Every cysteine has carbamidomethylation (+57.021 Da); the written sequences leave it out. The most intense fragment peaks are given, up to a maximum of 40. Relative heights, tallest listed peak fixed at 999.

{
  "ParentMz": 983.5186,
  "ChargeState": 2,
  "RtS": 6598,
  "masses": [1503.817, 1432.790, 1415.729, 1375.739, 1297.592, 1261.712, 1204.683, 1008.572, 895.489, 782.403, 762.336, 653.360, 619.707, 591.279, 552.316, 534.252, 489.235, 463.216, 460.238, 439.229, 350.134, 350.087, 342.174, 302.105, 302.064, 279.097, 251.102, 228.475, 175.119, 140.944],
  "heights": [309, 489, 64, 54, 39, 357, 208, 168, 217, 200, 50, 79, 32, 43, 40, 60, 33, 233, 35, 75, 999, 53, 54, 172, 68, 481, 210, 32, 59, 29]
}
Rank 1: DYALAGNGPVLIETLTYR
Confidence: 99%
Modifications: none
Calculated mass: 1965.0207 Da
Error: +1.0 ppm
Share of listed intensity explained: 88%
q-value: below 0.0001
From protein: Pyruvate dehydrogenase E1 component subunit alpha (BSQ49_00265, A0A3S6QLM5)
Species: Liquorilactobacillus hordei
Fragment ions: [(175.12, "y1"), (251.10, "a2"), (279.10, "b2"), (350.13, "b3"), (439.23, "y3"), (463.22, "b4"), (534.25, "b5"), (552.32, "y4"), (591.28, "b6"), (653.36, "y5"), (762.34, "b8"), (782.40, "y6"), (895.49, "y7"), (1008.57, "y8"), (1204.68, "y10"), (1261.71, "y11"), (1375.74, "y12"), (1432.79, "y13"), (1503.82, "y14")]

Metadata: Sample conditions: organism: Liquorilactobacillus hordei; strain: TMW 1.1822; material: whole culture cells; treatment: none (single culture); time: 10 hour; medium: water kefir medium. The protease used was trypsin. Acquired on Q Exactive HF with HCD.